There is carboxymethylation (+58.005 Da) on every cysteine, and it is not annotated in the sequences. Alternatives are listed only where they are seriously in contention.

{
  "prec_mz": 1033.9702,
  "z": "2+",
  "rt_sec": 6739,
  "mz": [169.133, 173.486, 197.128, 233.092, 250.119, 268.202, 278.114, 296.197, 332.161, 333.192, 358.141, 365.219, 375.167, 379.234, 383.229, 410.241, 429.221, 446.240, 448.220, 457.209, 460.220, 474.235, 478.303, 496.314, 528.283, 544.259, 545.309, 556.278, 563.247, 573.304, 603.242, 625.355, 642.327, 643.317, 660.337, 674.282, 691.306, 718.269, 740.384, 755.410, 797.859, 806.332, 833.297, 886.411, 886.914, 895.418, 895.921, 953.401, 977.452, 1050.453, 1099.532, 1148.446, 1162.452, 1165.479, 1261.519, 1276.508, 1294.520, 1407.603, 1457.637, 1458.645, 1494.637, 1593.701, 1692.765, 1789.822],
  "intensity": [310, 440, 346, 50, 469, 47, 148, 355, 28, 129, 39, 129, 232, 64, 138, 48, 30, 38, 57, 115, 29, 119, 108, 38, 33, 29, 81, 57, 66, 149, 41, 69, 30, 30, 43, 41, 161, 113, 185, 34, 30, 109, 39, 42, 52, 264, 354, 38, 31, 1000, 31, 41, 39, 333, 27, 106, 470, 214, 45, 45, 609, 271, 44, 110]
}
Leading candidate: NYPVVSIEDPFDQDDWK 99%
Theoretical neutral mass: 2065.9269 Da; Precursor mass error: -0.5 ppm; Bonds covered: 14 of 16; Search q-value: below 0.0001; Measured neutral mass: 2065.926 Da; Order not shown by the fragments: N1-Y2, W16-K17
Explained peaks: int PV-CO = 169.133, int PV = 197.128, a2 = 250.119, b2 = 278.114, int PVV = 296.197, y2 = 333.192, b3-NH3 = 358.141, b3 = 375.167, int PVVS = 383.229, a4 = 446.240, y3 = 448.220, b4-NH3 = 457.209, b4 = 474.235, int PVVSI = 496.314, a5 = 545.309, b5-NH3 = 556.278, y4 = 563.247, b5 = 573.304, int PFDQD = 603.242, int PVVSIE = 625.355, b6-H2O = 642.327, b6 = 660.337, y5-NH3 = 674.282, y5 = 691.306, int PFDQDD = 718.269, b7-H2O = 755.410, y6 = 806.332, y15-H2O 2+ = 886.411, y15-H2O 2+ M+1 = 886.914, y15 2+ = 895.418, y15 2+ M+1 = 895.921, y7 = 953.401, y8 = 1050.453, y9-NH3 = 1148.446, y9 = 1165.479, y10-H2O = 1276.508, y10 = 1294.520, y11 = 1407.603, y12 = 1494.637, y13 = 1593.701, y14 = 1692.765, y15 = 1789.822

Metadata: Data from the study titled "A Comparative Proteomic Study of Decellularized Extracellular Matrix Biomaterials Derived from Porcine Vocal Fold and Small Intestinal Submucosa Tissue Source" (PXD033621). The sample was prepared from Sus scrofa. Experimental condition: material: vocal fold; treatment: native (not decellularized). The digestion used trypsin. Acquisition was done on Orbitrap Fusion.